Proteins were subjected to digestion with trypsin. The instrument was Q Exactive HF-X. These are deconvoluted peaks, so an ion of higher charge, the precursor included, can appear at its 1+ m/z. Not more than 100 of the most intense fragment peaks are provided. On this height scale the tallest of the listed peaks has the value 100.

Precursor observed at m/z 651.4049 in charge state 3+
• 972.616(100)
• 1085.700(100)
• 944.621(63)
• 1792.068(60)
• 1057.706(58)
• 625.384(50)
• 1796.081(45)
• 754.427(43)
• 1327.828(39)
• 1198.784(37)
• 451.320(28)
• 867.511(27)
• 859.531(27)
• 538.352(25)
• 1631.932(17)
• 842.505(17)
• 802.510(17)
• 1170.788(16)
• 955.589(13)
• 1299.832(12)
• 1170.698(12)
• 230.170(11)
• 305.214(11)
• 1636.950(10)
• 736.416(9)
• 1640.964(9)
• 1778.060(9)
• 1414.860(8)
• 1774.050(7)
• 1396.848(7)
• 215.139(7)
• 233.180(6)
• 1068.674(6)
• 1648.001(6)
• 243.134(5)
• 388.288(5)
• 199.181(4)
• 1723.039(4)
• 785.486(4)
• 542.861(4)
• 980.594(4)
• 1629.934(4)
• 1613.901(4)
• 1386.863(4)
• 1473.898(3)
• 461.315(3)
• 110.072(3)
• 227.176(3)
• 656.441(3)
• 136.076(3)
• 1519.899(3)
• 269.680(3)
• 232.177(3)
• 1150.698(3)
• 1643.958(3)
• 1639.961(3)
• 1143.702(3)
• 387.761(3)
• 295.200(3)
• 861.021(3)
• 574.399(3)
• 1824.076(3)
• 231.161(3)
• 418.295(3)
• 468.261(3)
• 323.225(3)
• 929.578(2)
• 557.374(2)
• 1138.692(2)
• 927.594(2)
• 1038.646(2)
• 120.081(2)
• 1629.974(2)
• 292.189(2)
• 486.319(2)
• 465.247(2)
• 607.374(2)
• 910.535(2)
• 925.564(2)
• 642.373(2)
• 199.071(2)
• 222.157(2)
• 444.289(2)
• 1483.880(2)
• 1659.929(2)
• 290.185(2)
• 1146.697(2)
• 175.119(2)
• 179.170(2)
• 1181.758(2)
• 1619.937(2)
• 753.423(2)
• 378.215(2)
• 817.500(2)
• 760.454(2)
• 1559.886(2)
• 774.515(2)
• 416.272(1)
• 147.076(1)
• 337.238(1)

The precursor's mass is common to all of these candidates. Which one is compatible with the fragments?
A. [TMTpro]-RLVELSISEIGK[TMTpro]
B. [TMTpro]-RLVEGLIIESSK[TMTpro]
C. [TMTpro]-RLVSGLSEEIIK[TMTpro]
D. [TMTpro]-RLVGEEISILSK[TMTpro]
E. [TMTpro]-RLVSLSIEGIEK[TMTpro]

B, sequence [TMTpro]-RLVEGLIIESSK[TMTpro].

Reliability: 0.99
Peak annotations: internal LI-28 = 199.181, internal IE-28 = 215.139, internal LI = 227.176, b1^2+ = 231.161, internal IE = 243.134, y2^2+ = 269.680, tag ion = 305.214, b3^2+ = 337.238, y1 = 451.320, b1 = 461.315, y2 = 538.352, b2-17 = 557.374, b2 = 574.399, y3-18 = 607.374, y3 = 625.384, b3-17 = 656.441, y4-18 = 736.416, y4 = 754.427, a4 = 774.515, b4-17 = 785.486, b4 = 802.510, b5-17 = 842.505, b5 = 859.531, y5 = 867.511, a6 = 944.621, b6-17 = 955.589, b6 = 972.616, y6 = 980.594, a7 = 1057.706, b7-17 = 1068.674, b7 = 1085.700, y8 = 1150.698, a8 = 1170.788, b8-17 = 1181.758, b8 = 1198.784, a9 = 1299.832, b9 = 1327.828, a10 = 1386.863, b10-18 = 1396.848, b10 = 1414.860, y11-18 = 1473.898, b11-18 = 1483.880